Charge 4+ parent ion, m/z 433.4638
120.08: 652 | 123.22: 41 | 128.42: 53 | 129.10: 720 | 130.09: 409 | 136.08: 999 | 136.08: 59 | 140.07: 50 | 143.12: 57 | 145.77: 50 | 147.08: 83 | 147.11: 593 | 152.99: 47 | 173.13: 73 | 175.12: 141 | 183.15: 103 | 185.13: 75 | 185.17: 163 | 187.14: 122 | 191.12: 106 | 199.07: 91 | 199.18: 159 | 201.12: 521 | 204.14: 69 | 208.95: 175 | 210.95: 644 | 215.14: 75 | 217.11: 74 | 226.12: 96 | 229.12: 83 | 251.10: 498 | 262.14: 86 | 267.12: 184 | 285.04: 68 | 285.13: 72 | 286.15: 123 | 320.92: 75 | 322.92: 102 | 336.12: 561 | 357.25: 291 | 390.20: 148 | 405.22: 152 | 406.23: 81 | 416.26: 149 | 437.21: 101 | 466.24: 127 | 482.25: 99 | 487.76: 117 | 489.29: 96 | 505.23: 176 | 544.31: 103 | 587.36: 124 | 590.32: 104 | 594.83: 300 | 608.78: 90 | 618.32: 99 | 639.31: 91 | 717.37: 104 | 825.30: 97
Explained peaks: {"147.11": "y1", "262.14": "y2", "390.20": "y4", "505.23": "y5", "618.32": "y6", "717.37": "y7", "336.12": "b3", "129.10": "y1-H2O", "130.09": "y1-NH3", "136.08": "imm(Y)"}
Top hit: DGYIVTNNHVIDGADK
Est. probability: 0.90
Formula: C74H115N21O27 | Error: -0.6 ppm | Backbone bonds with an ion: 7 of 15

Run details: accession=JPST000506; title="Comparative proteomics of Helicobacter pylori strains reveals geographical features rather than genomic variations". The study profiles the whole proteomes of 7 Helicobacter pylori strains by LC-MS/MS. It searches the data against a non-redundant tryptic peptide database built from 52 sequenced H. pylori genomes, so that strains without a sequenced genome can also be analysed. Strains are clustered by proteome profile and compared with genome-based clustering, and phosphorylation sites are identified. Protease: trypsin.